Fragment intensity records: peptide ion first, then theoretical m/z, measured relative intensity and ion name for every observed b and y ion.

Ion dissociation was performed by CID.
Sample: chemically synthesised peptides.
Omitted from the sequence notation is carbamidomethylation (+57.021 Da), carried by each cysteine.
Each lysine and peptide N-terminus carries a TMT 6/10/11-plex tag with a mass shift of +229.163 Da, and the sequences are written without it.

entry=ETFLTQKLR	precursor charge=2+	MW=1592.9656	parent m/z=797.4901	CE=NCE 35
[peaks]
picco 288.203 int. 60 "y(2)"
picco 359.213 int. 390 "b(1)"
picco 387.263 int. 10 "y(4)++"
picco 437.787 int. 10 "y(5)++"
picco 460.260 int. 270 "b(2)"
picco 494.329 int. 50 "y(6)++"
picco 567.863 int. 170 "y(7)++"
picco 607.329 int. 390 "b(3)"
picco 618.387 int. 999 "y(8)++"
picco 645.461 int. 150 "y(3)"
picco 653.892 int. 500 "b(7)++"
picco 710.434 int. 809 "b(8)++"
picco 720.413 int. 769 "b(4)"
picco 773.519 int. 300 "y(4)"
picco 821.461 int. 190 "b(5)"
picco 874.567 int. 619 "y(5)"
picco 949.519 int. 110 "b(6)"
picco 987.651 int. 480 "y(6)"
picco 1134.720 int. 480 "y(7)"
picco 1235.767 int. 749 "y(8)"
picco 1306.777 int. 160 "b(7)"
picco 1419.861 int. 539 "b(8)"
$$$$

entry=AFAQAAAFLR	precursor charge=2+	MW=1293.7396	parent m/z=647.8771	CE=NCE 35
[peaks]
picco 288.203 int. 50 "y(2)"
picco 301.207 int. 529 "b(1)"
picco 324.695 int. 150 "y(6)++"
picco 435.271 int. 80 "y(3)"
picco 448.276 int. 539 "b(2)"
picco 506.309 int. 130 "y(4)"
picco 519.313 int. 480 "b(3)"
picco 577.346 int. 190 "y(5)"
picco 718.409 int. 470 "b(5)"
picco 776.441 int. 360 "y(7)"
picco 789.446 int. 599 "b(6)"
picco 847.478 int. 689 "y(8)"
picco 860.483 int. 999 "b(7)"
picco 994.547 int. 929 "y(9)"
picco 1007.551 int. 619 "b(8)"
picco 1120.635 int. 300 "b(9)"
$$$$

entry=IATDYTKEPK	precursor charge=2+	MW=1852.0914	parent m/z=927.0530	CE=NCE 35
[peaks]
picco 343.254 int. 150 "b(1)"
picco 376.276 int. 120 "y(1)"
picco 414.291 int. 120 "b(2)"
picco 473.328 int. 909 "y(2)"
picco 515.339 int. 70 "b(3)"
picco 530.842 int. 50 "y(5)++"
picco 602.371 int. 100 "y(3)"
picco 612.374 int. 779 "y(6)++"
picco 626.371 int. 20 "b(7)++"
picco 630.366 int. 829 "b(4)"
picco 669.887 int. 20 "y(7)++"
picco 690.892 int. 310 "b(8)++"
picco 720.411 int. 60 "y(8)++"
picco 739.419 int. 80 "b(9)++"
picco 755.930 int. 260 "y(9)++"
picco 793.429 int. 110 "b(5)"
picco 894.477 int. 160 "b(6)"
picco 959.629 int. 110 "y(4)"
picco 1060.677 int. 150 "y(5)"
picco 1223.740 int. 759 "y(6)"
picco 1251.735 int. 210 "b(7)"
picco 1338.767 int. 120 "y(7)"
picco 1380.777 int. 999 "b(8)"
picco 1439.815 int. 170 "y(8)"
picco 1477.830 int. 20 "b(9)"
picco 1510.852 int. 240 "y(9)"
$$$$

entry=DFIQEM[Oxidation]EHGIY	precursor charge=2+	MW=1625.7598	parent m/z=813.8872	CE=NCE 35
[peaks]
picco 345.197 int. 30 "b(1)"
picco 489.246 int. 60 "y(4)"
picco 492.266 int. 20 "b(2)"
picco 605.350 int. 50 "b(3)"
picco 638.297 int. 310 "b(8)++"
picco 666.808 int. 400 "b(9)++"
picco 723.350 int. 999 "b(10)++"
picco 733.408 int. 60 "b(4)"
picco 765.324 int. 30 "y(6)"
picco 862.451 int. 90 "b(5)"
picco 894.366 int. 20 "y(7)"
picco 1009.486 int. 40 "b(6)"
picco 1022.425 int. 10 "y(8)"
picco 1138.529 int. 120 "b(7)"
picco 1275.588 int. 20 "b(8)"
picco 1282.577 int. 20 "y(10)"
$$$$

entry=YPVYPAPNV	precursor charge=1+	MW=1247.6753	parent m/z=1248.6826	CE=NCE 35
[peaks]
picco 393.234 int. 120 "b(1)"
picco 490.286 int. 40 "b(2)"
picco 497.272 int. 190 "y(5)"
picco 589.355 int. 250 "b(3)"
picco 660.335 int. 140 "y(6)"
picco 752.418 int. 999 "b(4)"
picco 849.471 int. 60 "b(5)"
picco 856.456 int. 480 "y(8)"
picco 920.508 int. 579 "b(6)"
picco 1131.604 int. 100 "b(8)"
$$$$